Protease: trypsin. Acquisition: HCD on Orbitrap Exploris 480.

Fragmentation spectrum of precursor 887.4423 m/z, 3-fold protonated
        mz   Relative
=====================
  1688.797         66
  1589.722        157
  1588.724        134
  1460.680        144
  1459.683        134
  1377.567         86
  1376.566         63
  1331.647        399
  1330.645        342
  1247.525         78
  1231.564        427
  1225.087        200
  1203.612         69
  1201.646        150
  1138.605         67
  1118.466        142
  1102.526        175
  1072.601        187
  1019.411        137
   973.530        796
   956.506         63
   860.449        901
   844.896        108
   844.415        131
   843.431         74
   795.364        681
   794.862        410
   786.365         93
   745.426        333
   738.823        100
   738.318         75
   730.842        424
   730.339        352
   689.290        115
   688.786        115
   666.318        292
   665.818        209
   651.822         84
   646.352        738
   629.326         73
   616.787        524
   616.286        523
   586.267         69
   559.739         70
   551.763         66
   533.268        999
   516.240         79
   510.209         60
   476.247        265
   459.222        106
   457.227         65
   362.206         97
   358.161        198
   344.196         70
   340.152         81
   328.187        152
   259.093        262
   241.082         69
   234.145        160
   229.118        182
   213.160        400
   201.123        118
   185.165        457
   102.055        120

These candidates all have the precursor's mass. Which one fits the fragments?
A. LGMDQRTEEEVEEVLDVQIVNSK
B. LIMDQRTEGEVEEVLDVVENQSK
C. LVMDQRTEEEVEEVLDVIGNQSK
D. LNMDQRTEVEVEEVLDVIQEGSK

C: LVMDQRTEEEVEEVLDVIGNQSK. Matched b and y fragment ions: 1 for A, 3 for B, 24 for C and 1 for D.

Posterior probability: 99%
Ions assigned: 234.145 y2; 362.206 y3; 476.247 y4; 533.268 y5; 646.352 y6; 745.426 y7; 860.449 y8; 973.530 y9; 1072.601 y10; 1201.646 y11; 844.415 y15 2+; 213.160 b2; 344.196 b3; 459.222 b4; 1102.526 b9; 551.763 b9 2+; 1231.564 b10; 616.286 b10 2+; 1330.645 b11; 665.818 b11 2+; 1459.683 b12; 730.339 b12 2+; 1588.724 b13; 794.862 b13 2+; 516.240 y5-NH3; 629.326 y6-NH3; 843.431 y8-NH3; 956.506 y9-NH3; 185.165 a2; 201.123 internal-EV-CO; 229.118 internal-EV; 241.082 internal-EE-H2O; 259.093 internal-EE; 328.187 internal-VLD; 340.152 internal-EEV-H2O; 358.161 internal-EEV; 457.227 internal-VEEV; 102.055 imm. E; 616.787 b10 2+ M+1; 666.318 b11 2+ M+1; 730.842 b12 2+ M+1; 795.364 b13 2+ M+1; 1331.647 b11 M+1; 1460.680 b12 M+1; 1589.722 b13 M+1